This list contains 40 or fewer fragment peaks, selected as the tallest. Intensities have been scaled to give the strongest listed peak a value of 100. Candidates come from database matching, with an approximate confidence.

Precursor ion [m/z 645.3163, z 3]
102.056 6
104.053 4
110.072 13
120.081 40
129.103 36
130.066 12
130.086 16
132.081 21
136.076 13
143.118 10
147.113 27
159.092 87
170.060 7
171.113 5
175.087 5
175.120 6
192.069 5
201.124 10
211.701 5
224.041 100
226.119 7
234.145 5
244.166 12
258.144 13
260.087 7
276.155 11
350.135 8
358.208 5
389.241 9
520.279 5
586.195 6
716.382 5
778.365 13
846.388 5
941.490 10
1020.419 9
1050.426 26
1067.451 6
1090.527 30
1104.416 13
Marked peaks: 147.113 -> y1, 244.166 -> y2, 358.208 -> y3, 716.382 -> y6, 941.490 -> y8, 171.113 -> b2, 846.388 -> b8, 129.103 -> y1-H2O, 130.086 -> y1-NH3, 143.118 -> a2, 350.135 -> int(SDF), 102.056 -> imm(E), 104.053 -> imm(M), 120.081 -> imm(F)
Best hit: AVKEDTSDFPQNMLNPK - 0.99
Modifications: none | Calculated monoisotopic mass: 1932.9251 Da | Explained intensity: 30% | Bond coverage: 7 of 16 | Protein match: Chromosomal replication initiator protein DnaA (dnaA, P05648) | Residues: 98-114 | Precursor neutral mass: 1932.927 Da | Order not shown by the fragments: A1-V2, K3-D8, P10-Q11, N12-L14

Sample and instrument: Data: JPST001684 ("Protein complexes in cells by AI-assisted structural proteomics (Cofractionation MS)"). Sample origin: Bacillus subtilis subsp. subtilis str. 168. The sample: strain: 168. Digested with trypsin. Instrument used: Q Exactive.